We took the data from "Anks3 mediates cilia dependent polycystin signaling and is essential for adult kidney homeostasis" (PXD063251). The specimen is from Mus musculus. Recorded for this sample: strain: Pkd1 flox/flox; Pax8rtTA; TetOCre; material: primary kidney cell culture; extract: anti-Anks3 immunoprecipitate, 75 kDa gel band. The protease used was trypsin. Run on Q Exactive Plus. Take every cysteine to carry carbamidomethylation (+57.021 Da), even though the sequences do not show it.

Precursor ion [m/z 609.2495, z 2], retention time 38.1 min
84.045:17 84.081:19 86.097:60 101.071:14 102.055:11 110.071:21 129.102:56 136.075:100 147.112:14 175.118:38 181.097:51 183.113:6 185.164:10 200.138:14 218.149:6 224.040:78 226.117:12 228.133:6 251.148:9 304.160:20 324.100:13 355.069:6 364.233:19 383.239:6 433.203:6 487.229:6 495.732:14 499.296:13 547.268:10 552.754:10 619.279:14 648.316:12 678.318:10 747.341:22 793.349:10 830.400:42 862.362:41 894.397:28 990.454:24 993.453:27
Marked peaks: 136.075 = immonium Y, 86.097 = immonium L/I, 830.400 = y7-64, 175.118 = y1, 894.397 = y7, 84.045 = immonium Q-17, 101.071 = immonium Q, 324.100 = b2, 499.296 = y4-64, 793.349 = y6, 678.318 = y5
Possible sequences:
* YCTDDM(+15.99)LQR, probability 99%
PTMs: oxidation on M6
Calculated monoisotopic mass: 1216.4853 Da
Share of listed intensity explained: 39%
Source protein: Putative pre-mRNA-splicing factor ATP-dependent RNA helicase DHX32 (Dhx32, Q8BZS9)
Residues: 160-168
Species: Mus musculus
Residues whose order the peaks leave open: Y1-C2, D5-Q8
Further peaks fit a co-eluting peptide: LNKDQWEER (2+, m/z 609.30): 228.133 = b2, 304.160 = y2, 433.203 = y3, 619.279 = y4, 747.341 = y5, 862.362 = y6, 990.454 = y7